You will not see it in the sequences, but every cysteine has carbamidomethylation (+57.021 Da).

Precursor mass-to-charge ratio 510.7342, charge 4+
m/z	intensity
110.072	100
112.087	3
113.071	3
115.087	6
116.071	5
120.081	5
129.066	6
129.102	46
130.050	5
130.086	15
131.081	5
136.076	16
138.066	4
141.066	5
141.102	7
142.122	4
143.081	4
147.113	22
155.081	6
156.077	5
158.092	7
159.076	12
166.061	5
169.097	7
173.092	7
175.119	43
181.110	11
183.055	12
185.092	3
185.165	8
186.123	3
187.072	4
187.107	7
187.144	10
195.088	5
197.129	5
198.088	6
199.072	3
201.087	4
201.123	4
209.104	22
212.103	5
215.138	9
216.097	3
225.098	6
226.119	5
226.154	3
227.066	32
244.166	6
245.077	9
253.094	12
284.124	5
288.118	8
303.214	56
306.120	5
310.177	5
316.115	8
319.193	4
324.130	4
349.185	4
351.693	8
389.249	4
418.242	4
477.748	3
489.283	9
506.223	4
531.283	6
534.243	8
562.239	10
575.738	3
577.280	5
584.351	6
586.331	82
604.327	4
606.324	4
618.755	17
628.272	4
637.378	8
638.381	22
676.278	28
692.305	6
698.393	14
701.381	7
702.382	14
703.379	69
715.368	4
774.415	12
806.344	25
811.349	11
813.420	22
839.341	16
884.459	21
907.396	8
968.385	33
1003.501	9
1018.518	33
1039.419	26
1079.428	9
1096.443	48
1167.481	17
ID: HGETHNYEAGASAEPADKR (confidence 99%)
Chemical formula: C84H126N28O32
Precursor mass error: -0.8 ppm
Backbone bonds with an ion: 15 of 18
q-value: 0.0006
Stretches of unproven order: H1-G2, T4-H5, S12-A13
Peak labels:
mz,ion
110.072,imm(H)
112.087,imm(R-NH3)
129.066,int AG
131.081,int AS-CO
136.076,imm(Y)
141.066,int AS-H2O
141.102,int PA-CO
158.092,y1-NH3
159.076,int AS
169.097,int PA
173.092,int EA-CO
175.119,y1
187.072,int GE
195.088,b2
198.088,int GAS-H2O
201.087,int EA
216.097,int GAS
284.124,int PAD
288.118,int GET
303.214,y2
306.120,b3-H2O
324.130,b3
349.185,y6-H2O++
418.242,y3
489.283,y4
534.243,a5
562.239,b5
586.331,y5
618.755,b12-H2O++
676.278,b6
715.368,y6
811.349,a7
839.341,b7
968.385,b8
1039.419,b9
1079.428,b10-NH3
1096.443,b10
1167.481,b11

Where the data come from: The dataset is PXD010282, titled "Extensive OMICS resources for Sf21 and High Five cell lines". Organisms in this study: Spodoptera frugiperda and Trichoplusia ni. Conditions of this sample: strain: Sf21; material: cells; extract: tryptic peptides, high pH reversed-phase prefractionated; method: MaxQuant Andromeda peak list, HCD FTMS. Enzyme: trypsin. Peaks come from MaxQuant's processed lists, in which most multiply charged fragments are given as 1+.